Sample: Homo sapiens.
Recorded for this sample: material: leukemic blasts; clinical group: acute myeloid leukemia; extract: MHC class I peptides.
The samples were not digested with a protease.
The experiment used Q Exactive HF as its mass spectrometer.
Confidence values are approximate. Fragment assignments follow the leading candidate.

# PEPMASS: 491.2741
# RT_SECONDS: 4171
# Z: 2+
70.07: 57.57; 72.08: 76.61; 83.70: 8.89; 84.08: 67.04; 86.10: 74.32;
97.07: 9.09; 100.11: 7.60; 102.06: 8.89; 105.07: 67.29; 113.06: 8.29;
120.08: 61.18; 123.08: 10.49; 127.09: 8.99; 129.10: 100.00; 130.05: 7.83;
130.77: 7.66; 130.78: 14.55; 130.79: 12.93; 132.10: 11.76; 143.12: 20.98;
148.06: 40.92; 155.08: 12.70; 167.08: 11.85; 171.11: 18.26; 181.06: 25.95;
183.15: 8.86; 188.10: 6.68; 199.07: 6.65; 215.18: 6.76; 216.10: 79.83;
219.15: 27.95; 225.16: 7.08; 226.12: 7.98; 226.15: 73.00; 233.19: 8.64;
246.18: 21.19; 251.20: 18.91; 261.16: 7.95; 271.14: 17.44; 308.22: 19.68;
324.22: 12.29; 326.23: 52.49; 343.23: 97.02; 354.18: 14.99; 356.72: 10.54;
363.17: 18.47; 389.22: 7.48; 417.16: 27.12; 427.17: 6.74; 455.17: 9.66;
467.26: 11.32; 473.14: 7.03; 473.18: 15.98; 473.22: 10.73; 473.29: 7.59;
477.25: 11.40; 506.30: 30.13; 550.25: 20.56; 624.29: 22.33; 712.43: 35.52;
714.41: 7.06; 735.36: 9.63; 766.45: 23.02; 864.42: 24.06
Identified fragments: y2 246.18 | y3 343.23 | y4 506.30 | y6 766.45 | b2 216.10 | b3 363.17 | b2-NH3 199.07 | a2 188.10 | internal QFL 389.22 | imm P 70.07 | imm V 72.08 | imm K-NH3 84.08 | imm L/I 86.10 | imm F 120.08
Candidate sequences:
1. SQFLYPKV, 99%
PTMs: none
Share of listed intensity explained: 40%
Bond coverage: 5 of 7
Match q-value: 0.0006
Species: Homo sapiens